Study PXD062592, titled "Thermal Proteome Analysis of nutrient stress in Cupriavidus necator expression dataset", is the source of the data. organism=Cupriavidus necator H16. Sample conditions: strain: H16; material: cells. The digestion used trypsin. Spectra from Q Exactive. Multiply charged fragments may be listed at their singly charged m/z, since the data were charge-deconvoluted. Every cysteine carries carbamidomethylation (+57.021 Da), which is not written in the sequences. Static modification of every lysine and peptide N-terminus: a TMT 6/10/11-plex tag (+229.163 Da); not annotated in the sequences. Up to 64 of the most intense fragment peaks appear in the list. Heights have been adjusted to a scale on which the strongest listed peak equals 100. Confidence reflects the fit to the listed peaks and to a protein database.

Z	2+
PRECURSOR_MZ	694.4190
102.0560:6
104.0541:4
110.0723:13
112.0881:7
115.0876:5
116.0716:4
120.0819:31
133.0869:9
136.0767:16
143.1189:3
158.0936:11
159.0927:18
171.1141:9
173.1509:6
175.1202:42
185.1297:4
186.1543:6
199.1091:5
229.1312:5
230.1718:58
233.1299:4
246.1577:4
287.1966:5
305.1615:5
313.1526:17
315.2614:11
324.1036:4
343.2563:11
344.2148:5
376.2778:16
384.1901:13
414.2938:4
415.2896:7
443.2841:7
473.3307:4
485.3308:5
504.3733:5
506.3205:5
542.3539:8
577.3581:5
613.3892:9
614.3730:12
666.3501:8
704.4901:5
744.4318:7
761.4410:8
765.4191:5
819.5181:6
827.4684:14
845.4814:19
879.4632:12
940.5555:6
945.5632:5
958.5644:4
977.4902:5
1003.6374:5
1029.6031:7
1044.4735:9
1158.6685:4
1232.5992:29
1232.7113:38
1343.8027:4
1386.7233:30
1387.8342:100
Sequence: GGVVAMTLAIAR [0.99]
Mods: only the fixed ones
Calculated mass: 1386.8220 Da
Mass error: +1.0 ppm
Backbone bonds with an ion: 11 of 11
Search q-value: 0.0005
From protein: 3-hydroxyacyl-CoA dehydrogenase (H16_A0602, Q0KE21)
Residues: 163-174
Protein's organism: Cupriavidus necator
Measured neutral mass: 1386.823 Da
Residues the ladder does not order: none
Identified fragments: 1387.8342 (p) | 230.1718 (whole tag) | 175.1202 (y1) | 845.4814 (b7) | 827.4684 (b7-H2O) | 158.0936 (y1-NH3) | 613.3892 (b5) | 542.3539 (b4) | 443.2841 (b3) | 744.4318 (b6) | 1029.6031 (b9) | 415.2896 (a3) | 112.0881 (immonium R-NH3) | 940.5555 (b8-H2O) | 945.5632 (y9) | 344.2148 (b2) | 287.1966 (b1) | 229.1312 (y2-NH3) | 958.5644 (b8) | 104.0541 (immonium M) | 246.1577 (y2)